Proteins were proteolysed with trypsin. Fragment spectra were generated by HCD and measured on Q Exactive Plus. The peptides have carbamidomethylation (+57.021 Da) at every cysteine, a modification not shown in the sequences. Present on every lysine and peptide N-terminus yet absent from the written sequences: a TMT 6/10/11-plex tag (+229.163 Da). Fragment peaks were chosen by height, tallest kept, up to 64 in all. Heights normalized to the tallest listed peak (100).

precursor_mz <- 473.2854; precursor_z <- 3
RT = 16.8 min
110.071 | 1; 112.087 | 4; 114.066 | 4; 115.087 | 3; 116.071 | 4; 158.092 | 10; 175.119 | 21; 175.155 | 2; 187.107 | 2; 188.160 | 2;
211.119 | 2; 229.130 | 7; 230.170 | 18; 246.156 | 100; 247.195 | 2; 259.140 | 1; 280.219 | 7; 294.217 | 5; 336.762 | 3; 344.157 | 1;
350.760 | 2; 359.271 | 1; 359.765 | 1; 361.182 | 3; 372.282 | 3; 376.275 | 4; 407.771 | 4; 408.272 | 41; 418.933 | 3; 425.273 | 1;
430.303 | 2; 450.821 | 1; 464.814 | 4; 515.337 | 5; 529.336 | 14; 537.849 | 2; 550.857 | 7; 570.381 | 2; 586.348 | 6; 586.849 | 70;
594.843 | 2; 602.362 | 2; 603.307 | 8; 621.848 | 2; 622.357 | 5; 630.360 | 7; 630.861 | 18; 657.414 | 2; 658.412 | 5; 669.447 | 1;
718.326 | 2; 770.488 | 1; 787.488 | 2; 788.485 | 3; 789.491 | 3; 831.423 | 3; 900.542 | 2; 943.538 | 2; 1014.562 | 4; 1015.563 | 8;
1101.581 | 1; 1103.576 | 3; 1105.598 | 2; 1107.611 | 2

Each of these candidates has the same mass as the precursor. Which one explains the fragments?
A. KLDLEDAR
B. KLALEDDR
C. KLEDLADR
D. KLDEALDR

The answer is KLDLEDAR, option A. Ion types: b and y; matched: 11 for A, 6 for B, 8 for C and 8 for D.

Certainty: secure, 99%
Fragment ions: imm R-NH3 (112.087), y1-NH3 (158.092), y1 (175.119), y2-NH3 (229.130), tag ion (230.170), y2 (246.156), b1++ (294.217), y3-NH3 (344.157), b2++ (350.760), y3 (361.182), b3++ (408.272), b4++ (464.814), b5++ (529.336), b6++ (586.849), y5 (603.307), y7 (831.423)